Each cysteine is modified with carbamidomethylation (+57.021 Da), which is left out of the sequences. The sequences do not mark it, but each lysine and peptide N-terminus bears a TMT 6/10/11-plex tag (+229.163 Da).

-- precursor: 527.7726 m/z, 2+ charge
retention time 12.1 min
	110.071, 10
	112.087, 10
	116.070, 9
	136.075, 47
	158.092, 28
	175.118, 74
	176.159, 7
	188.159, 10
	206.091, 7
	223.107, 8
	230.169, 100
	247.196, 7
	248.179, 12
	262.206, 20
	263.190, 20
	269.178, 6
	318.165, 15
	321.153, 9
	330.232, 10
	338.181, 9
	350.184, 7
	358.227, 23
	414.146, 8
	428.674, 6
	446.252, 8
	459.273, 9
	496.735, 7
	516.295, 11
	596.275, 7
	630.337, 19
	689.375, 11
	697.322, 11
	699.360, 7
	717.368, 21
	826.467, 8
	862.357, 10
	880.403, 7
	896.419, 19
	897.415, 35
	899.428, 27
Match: QTGNSYR (90%)
Modifications: only the fixed ones; Formula: C41[13C]4H72N13[15N]O15; Calculated mass: 1053.5406 Da; Mass error: -9.4 ppm; Bond coverage: 6 of 6; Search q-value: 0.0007; Observed mass: 1053.531 Da; Order not shown by the fragments: none
Peaks accounted for: 230.169 [tag ion] | 175.118 [y1] | 136.075 [immonium Y] | 158.092 [y1-NH3] | 358.227 [b1] | 717.368 [b5] | 630.337 [b4] | 689.375 [a5] | 697.322 [y6] | 516.295 [b3] | 330.232 [a1] | 112.087 [immonium R-NH3] | 338.181 [y2] | 459.273 [b2] | 321.153 [y2-NH3] | 596.275 [y5] | 699.360 [b5-H2O]

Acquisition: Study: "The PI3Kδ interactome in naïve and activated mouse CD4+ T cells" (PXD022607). The material is from Mus musculus. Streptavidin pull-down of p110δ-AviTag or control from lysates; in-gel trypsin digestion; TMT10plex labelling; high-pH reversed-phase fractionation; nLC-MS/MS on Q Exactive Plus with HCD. Conditions of this sample: material: CD4+ T cell blasts; extract: streptavidin affinity purification; mixed: p110δ-AviTag vs control pull-down, unstimulated vs TCR-stimulated. Peptides were produced with trypsin as the protease. The mass spectrometer used was Q Exactive Plus, with HCD as the fragmentation method.